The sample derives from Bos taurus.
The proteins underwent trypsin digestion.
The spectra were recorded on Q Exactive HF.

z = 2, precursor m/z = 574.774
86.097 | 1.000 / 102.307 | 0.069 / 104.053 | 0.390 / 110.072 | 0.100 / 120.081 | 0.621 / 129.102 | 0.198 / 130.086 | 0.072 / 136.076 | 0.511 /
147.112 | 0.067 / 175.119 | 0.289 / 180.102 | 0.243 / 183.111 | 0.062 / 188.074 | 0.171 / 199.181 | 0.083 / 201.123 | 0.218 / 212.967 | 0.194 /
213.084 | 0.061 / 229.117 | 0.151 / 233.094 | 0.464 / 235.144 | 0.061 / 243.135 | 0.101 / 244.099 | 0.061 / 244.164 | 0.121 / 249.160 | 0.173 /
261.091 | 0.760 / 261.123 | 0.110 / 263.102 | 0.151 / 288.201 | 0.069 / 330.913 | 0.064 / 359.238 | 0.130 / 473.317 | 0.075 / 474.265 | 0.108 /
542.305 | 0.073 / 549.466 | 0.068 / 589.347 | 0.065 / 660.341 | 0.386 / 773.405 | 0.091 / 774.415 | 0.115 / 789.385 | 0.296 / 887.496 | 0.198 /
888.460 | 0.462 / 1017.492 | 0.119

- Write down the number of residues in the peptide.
  Length: 9 residues.

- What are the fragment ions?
  86.097: imm. L/I | 104.053: imm. M | 175.119: y1 | 201.123: EV-CO internal | 229.117: EV internal | 233.094: a2 | 261.091: b2 | 288.201: y2 | 359.238: y3 | 474.265: y4 | 660.341: y5 | 789.385: y6 | 888.460: y7 | 1017.492: y8

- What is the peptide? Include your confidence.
  MEVEWDALR, probability 99%